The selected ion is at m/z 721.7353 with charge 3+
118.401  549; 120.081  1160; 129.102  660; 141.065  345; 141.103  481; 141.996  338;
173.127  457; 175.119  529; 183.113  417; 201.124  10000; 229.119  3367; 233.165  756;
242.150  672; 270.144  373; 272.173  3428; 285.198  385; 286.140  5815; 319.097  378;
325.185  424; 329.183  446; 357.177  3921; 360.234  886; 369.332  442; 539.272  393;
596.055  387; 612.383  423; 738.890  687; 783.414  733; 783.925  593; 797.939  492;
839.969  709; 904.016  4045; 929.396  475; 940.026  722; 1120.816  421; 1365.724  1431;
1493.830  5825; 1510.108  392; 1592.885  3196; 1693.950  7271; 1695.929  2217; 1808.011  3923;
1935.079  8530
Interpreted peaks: 360.234 (y3 +GRK), 1493.830 (y13), 1592.885 (y14 +V), 1693.950 (y15 +T), 904.016 (y16^2 +L), 1935.079 (y18 +GA), 229.119 (b2 +DL), 286.140 (b3 +G), 357.177 (b4 +A), 129.102 (y1-H2O), 201.124 (a2), 329.183 (a4), 242.150 (int(LGA)), 120.081 (imm(F))
Assignment: DLGALTVGVVTRPFTFEGRK
How sure: 90%
Modifications: none; Elemental formula: C98H159N27O28; Theoretical neutral mass: 2162.1848 Da; Precursor mass error: -0.3 ppm; Matched intensity: 71%; Bonds covered: 7 of 19; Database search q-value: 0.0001; Protein match: Cell division protein FtsZ (ftsZ, P17865); Taxon: Bacillus subtilis; Precursor neutral mass: 2162.184 Da; Order taken from the database: D1-L2, G8-E17, G18-K20

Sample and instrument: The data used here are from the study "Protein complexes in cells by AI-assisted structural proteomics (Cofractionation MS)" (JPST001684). The sample analysed here came from Bacillus subtilis subsp. subtilis str. 168. Recorded for this sample: strain: 168. Digestion: trypsin. The measurements were made on Q Exactive.